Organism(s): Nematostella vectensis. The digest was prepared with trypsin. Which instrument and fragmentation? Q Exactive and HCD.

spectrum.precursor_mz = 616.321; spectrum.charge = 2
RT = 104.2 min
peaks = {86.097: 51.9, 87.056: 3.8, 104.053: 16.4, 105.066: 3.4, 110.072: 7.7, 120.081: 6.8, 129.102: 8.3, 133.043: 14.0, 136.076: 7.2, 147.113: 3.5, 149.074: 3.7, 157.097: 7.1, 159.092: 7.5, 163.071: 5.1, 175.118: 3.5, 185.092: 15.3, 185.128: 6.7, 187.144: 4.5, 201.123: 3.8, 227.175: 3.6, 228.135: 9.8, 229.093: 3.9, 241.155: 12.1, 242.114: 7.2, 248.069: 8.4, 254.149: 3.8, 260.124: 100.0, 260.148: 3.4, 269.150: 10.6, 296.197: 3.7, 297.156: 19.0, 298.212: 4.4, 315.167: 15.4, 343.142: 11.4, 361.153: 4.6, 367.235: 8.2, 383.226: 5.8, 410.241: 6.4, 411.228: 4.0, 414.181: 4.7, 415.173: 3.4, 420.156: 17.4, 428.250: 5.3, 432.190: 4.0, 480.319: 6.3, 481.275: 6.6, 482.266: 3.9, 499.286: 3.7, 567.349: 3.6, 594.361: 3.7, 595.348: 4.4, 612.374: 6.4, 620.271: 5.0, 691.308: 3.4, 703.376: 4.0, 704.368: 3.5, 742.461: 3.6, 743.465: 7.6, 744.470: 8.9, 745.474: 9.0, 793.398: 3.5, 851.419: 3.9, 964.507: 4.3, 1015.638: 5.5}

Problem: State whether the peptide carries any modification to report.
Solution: Yes. Reportable: carbamidomethylation on C9.

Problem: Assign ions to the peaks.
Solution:
86.097	immonium L/I
87.056	immonium N
133.043	immonium C(cam)
157.097	int. PS-CO
163.071	y2
185.092	int. PS
185.128	int. LA
201.123	int. SI
227.175	int. IL
228.135	b2
242.114	y3-H2O
248.069	int. SC[Carbamidomethyl]
260.124	y3
297.156	b3-H2O
298.212	int. ILA
315.167	b3
343.142	int. LSC[Carbamidomethyl]-H2O
361.153	int. LSC[Carbamidomethyl]
410.241	b4-H2O
411.228	b4-NH3
420.156	y4
428.250	b4
432.190	int. ALSC[Carbamidomethyl]
594.361	b6-H2O
595.348	b6-NH3
612.374	b6
620.271	y6
691.308	y7

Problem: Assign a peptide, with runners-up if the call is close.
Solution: LNSILALSC[Carbamidomethyl]PSG
Match probability: 99%
Could also be: none close

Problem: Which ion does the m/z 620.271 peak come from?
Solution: m/z 620.271 corresponds to y6, i.e. the last 6 residues (LSCPSG), charge 1+.